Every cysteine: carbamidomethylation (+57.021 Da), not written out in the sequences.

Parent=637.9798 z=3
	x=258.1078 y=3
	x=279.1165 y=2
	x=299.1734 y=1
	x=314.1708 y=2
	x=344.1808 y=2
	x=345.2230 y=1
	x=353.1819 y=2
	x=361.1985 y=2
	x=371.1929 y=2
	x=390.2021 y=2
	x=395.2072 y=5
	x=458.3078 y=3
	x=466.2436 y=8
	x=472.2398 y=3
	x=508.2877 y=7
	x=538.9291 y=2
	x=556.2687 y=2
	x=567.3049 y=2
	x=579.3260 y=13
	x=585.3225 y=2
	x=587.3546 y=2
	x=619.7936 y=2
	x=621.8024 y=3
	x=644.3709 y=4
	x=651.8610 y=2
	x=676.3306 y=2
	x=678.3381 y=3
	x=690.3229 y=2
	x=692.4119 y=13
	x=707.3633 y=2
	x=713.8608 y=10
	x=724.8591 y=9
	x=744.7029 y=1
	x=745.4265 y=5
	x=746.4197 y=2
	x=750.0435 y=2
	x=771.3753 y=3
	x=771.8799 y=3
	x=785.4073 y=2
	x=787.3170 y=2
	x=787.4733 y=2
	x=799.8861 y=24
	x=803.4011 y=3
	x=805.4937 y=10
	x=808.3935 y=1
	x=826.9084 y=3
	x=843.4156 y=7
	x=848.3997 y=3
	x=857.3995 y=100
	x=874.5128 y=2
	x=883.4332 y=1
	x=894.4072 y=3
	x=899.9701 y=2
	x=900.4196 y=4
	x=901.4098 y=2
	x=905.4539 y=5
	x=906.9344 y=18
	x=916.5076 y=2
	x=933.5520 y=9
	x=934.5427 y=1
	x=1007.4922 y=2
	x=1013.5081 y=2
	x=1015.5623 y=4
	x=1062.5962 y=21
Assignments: no ion series assigned
Best candidate: unknown
Precursor neutral mass: 1910.918 Da

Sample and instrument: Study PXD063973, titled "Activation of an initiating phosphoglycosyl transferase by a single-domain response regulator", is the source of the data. The sample under study is from Myxococcus xanthus DK 1622. Experimental condition: strain: DK1622 background; material: cells. Enzyme used for proteolysis: trypsin. MS instrument: Orbitrap Exploris 480 | fragmentation: HCD.